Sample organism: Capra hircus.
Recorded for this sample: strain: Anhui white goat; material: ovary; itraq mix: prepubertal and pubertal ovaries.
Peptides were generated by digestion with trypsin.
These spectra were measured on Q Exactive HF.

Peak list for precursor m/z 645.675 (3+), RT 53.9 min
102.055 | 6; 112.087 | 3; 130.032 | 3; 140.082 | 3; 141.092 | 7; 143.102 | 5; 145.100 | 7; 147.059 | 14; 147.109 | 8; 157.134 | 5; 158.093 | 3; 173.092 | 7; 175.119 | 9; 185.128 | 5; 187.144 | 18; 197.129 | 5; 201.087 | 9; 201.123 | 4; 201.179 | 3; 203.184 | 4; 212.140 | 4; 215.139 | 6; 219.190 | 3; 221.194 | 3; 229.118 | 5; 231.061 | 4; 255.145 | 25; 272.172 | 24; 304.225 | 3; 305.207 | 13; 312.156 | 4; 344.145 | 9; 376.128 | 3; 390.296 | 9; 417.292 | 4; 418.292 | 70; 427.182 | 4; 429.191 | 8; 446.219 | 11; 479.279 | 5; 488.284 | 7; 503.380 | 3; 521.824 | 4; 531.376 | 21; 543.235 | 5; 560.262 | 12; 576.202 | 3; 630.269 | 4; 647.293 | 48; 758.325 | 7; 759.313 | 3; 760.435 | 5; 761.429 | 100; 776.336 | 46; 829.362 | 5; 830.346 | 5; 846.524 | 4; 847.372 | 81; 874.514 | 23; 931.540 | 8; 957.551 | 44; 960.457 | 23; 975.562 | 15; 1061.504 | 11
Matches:
- [iTRAQ8plex]-ILDDLTIAESNC[Propionamide]PR (0.90)
PTMs: an iTRAQ 8-plex tag on the N-terminus and propionamide on C12 | Explained intensity: 84% | Bond coverage: 12 of 13 | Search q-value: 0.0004 | Observed mass: 1934.003 Da | Residues whose order the peaks leave open: none
Fragment annotation: 761.429 b4+ | 847.372 y7+ | 418.292 b1+ | 647.293 y5+ | 776.336 y6+ | 957.551 b6-H2O+ | 255.145 y2-NH3+ | 272.172 y2+ | 874.514 b5+ | 960.457 y8+ | 531.376 b2+ | 187.144 int LT-CO | 975.562 b6+ | 560.262 y4+ | 446.219 y3+ | 1061.504 y9+ | 344.145 int LDD | 175.119 y1+ | 201.087 int AE | 429.191 y3-NH3+ | 758.325 y6-H2O+ | 173.092 int AE-CO | 215.139 int LT | 102.055 immonium E | 543.235 y4-NH3+ | 229.118 int LD | 830.346 y7-NH3+ | 197.129 int LT-H2O | 185.128 int IA | 829.362 y7-H2O+ | 157.134 int IA-CO | 201.123 int LD-CO | 846.524 a5+ | 630.269 y5-NH3+ | 231.061 int DD | 759.313 y6-NH3+ | 158.093 y1-NH3+ | 112.087 immonium R-NH3 | 376.128 int SNC[Propionamide] | 503.380 a2+